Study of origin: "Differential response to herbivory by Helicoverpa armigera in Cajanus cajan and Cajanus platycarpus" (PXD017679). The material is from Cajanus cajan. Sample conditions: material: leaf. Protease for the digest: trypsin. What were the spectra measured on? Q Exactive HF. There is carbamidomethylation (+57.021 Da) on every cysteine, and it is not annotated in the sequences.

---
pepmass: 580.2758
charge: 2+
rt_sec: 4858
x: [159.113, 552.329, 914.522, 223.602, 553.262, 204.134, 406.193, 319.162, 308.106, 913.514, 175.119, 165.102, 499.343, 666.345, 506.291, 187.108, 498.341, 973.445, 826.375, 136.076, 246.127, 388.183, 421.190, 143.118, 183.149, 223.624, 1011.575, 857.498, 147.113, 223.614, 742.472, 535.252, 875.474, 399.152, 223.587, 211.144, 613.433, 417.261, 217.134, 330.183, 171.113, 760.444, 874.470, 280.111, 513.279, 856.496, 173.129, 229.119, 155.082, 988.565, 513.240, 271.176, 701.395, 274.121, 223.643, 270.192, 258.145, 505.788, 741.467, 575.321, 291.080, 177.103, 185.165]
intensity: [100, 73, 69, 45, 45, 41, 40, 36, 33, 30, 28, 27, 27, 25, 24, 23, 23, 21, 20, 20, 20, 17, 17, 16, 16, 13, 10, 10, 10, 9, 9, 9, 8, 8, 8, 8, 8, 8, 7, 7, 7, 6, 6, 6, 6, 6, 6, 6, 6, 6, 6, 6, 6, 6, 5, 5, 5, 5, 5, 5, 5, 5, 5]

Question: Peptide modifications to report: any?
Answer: Reportable modification: yes; deamidation on N8.

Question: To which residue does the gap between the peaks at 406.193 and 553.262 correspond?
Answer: Gap: 147.069 | Match: phenylalanine (F) | Residue mass: 147.068

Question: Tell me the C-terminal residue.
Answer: Residue: lysine (K).

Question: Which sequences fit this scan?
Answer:
1. SVFCIFSN[Deamidated]GK [99%]

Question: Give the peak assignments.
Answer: 147.113 = y1; 159.113 = a2; 187.108 = b2; 204.134 = y2; 319.162 = y3; 388.183 = y4-H2O; 406.193 = y4; 421.190 = int(FCI); 535.252 = y5-H2O; 553.262 = y5; 666.345 = y6; 826.375 = y7; 973.445 = y8

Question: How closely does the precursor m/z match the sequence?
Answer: From the calculated m/z, 580.2762, an error of -0.8 ppm follows.

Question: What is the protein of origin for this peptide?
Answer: Nitrile-specifier protein 5 (KK1_041683, A0A151R3V5), residues 231 to 240.

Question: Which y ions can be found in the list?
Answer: y1, y2, y3, y4, y5, y6, y7 and y8.